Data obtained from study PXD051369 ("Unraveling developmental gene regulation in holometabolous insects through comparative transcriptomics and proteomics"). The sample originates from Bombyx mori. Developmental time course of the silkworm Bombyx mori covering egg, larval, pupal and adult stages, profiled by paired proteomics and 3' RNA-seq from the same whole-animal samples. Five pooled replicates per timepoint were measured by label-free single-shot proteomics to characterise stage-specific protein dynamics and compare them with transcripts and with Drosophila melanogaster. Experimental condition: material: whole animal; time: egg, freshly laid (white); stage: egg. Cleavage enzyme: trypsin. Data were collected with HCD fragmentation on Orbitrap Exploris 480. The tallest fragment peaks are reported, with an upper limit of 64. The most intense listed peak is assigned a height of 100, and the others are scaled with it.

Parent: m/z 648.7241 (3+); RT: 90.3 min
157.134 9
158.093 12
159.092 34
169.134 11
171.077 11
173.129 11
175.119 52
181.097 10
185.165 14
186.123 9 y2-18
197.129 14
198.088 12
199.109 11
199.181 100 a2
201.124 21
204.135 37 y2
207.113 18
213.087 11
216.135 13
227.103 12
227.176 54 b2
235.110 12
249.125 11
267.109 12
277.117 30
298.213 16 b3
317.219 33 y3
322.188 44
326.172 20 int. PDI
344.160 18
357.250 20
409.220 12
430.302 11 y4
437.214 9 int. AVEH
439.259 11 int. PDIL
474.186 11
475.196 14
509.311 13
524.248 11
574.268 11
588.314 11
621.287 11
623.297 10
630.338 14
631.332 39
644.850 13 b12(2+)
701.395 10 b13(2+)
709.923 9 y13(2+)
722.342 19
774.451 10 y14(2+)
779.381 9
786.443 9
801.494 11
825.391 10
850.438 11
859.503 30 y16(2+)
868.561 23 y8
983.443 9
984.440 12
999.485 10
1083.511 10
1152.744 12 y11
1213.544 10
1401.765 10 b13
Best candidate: LLAVEHEGVKPDILILGK 99%
Formula: C90H154N22O25 | Calculated monoisotopic mass: 1943.1455 Da | Mass error: +2.5 ppm | Intensity explained: 37% | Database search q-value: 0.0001 | Protein match: Ornithine aminotransferase (101738901, A0A8R2ASW3) | Organism: Bombyx mori | Order not fixed by the main ion series: H6-E7, G8-K10, P11-D12, G17-K18